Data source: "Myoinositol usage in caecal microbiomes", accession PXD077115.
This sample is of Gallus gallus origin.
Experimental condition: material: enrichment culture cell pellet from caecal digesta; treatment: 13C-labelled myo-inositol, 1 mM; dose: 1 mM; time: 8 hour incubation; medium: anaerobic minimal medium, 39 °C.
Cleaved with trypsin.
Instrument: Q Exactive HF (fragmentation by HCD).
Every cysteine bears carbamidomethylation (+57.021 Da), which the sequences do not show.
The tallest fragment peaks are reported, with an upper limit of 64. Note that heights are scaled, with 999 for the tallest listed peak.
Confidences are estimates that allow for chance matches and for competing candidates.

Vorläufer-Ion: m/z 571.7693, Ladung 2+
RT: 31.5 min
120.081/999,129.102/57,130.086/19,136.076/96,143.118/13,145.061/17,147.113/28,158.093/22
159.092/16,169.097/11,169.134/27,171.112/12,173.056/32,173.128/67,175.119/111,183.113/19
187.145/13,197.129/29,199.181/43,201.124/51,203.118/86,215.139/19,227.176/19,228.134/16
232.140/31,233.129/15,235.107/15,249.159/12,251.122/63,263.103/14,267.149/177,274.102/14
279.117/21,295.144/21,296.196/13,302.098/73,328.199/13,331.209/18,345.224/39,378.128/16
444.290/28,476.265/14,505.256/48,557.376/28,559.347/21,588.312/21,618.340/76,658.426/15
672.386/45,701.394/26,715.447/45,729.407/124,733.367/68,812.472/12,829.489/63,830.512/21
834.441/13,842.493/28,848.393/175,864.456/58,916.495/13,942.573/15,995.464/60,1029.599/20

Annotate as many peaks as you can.
175.119 = y1, 345.224 = y3, 505.256 = y4, 618.340 = y5, 733.367 = y6, 848.393 = y7, 995.464 = y8, 295.144 = b2, 158.093 = y1-NH3, 328.199 = y3-NH3, 267.149 = a2, 143.118 = int. AV-CO, 171.112 = int. AV, 235.107 = int. FD-CO, 263.103 = int. FD, 378.128 = int. FDD, 120.081 = imm F

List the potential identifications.
FFDDLCAVR
Assignment confidence: 99%

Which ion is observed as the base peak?
m/z 120.081, ion imm F, the immonium ion of phenylalanine.

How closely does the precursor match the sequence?
Since the calculated m/z is 571.7686, the error works out to +1.2 ppm.

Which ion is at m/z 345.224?
It is y3 at m/z 345.224: the last 3 residues (AVR), charge 1+.